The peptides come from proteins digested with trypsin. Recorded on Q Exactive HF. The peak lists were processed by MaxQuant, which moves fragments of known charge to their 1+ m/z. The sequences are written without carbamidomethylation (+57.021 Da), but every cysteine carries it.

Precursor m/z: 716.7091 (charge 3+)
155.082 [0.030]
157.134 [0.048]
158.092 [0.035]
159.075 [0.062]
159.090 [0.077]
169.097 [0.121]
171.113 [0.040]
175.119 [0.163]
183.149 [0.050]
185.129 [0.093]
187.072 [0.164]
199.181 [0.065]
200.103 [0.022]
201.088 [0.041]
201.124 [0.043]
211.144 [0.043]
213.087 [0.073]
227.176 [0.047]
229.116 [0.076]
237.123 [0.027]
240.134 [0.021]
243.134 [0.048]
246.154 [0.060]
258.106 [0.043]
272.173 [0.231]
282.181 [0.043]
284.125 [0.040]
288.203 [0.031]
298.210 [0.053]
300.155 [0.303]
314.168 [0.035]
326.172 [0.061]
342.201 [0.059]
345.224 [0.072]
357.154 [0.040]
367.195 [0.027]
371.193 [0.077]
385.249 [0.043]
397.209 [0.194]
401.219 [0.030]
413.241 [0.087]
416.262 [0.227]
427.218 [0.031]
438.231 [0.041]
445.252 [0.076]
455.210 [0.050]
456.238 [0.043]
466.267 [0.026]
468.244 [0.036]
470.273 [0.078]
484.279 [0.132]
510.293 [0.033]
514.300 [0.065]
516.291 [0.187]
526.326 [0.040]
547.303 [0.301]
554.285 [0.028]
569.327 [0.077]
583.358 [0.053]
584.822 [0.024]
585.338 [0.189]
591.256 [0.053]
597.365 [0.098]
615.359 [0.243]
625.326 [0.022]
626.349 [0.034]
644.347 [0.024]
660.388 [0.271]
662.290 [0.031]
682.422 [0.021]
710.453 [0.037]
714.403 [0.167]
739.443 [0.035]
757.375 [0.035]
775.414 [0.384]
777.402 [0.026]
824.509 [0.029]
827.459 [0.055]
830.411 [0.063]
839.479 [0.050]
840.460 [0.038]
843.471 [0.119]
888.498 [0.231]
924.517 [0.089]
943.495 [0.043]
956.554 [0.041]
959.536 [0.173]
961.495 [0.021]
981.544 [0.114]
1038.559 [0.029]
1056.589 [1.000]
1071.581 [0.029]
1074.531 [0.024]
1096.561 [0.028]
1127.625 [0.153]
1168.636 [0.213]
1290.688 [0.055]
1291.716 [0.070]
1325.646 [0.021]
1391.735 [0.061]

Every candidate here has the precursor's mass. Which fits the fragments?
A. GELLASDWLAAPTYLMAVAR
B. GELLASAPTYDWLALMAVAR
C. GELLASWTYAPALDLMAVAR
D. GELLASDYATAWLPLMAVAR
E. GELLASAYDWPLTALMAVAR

GELLASWTYAPALDLMAVAR, option C.

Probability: 0.99
Annotated peaks: y10 at 1056.589, y7 at 775.414, b3 at 300.155, y5 at 547.303, y6 at 660.388, y8 at 888.498, y4 at 416.262, int. PALD at 397.209, y9 at 959.536, b2 at 187.072, y1 at 175.119, y11 at 1127.625, b5 at 484.279, int. AP at 169.097, int. LA at 185.129, b4 at 413.241, Imm-W at 159.090, y3 at 345.224, int. LL-CO at 199.181, a2 at 159.075, y13 at 1391.735, y2 at 246.154, int. LDL at 342.201, y12 at 1290.688, int. EL at 243.134, int. LA-CO at 157.134, int. LL at 227.176, int. PAL at 282.181, a4 at 385.249, int. AV at 171.113, y1-NH3 at 158.092, int. PALDL at 510.293, b5-H2O at 466.267, b10-H2O at 1074.531, int. APA at 240.134